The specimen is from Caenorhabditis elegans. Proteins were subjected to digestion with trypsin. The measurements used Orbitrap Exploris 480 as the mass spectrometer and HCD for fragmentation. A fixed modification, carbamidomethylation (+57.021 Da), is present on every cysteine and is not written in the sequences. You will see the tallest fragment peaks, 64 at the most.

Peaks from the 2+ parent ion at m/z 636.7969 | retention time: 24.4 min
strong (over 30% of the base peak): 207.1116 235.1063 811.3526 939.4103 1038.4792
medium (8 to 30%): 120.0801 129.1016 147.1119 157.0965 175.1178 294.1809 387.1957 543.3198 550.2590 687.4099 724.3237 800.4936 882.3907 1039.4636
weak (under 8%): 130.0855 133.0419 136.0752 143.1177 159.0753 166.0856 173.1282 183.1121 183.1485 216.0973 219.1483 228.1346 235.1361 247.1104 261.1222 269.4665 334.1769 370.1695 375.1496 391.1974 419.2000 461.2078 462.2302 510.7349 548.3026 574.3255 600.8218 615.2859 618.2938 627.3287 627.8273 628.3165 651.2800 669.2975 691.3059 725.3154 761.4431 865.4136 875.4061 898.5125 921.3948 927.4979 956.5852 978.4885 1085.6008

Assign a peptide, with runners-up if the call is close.
SFVGASSSYPDR
Assignment confidence: 0.99
Runners-up: none

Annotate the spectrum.
120.0801: imm(F); 129.1016: internal-VG-CO; 136.0752: imm(Y); 157.0965: internal-VG; 159.0753: internal-AS; 175.1178: y1; 207.1116: a2; 216.0973: internal-GAS; 228.1346: internal-VGA; 235.1063: b2; 261.1222: internal-YP; 334.1769: b3; 370.1695: y3-NH3; 387.1957: y3; 391.1974: b4; 461.2078: y9-H2O++; 462.2302: b5; 510.7349: y10-H2O++; 550.2590: y4; 724.3237: y6; 811.3526: y7; 882.3907: y8; 921.3948: y9-H2O; 939.4103: y9; 1038.4792: y10

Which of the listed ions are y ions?
y1, y3, y4, y6, y7, y8, y9 and y10.

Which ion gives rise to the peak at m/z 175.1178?
The m/z 175.1178 peak is y1, meaning the last residue (R), charge 1+.

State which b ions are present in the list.
b2, b3, b4 and b5.

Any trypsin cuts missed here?
None were missed.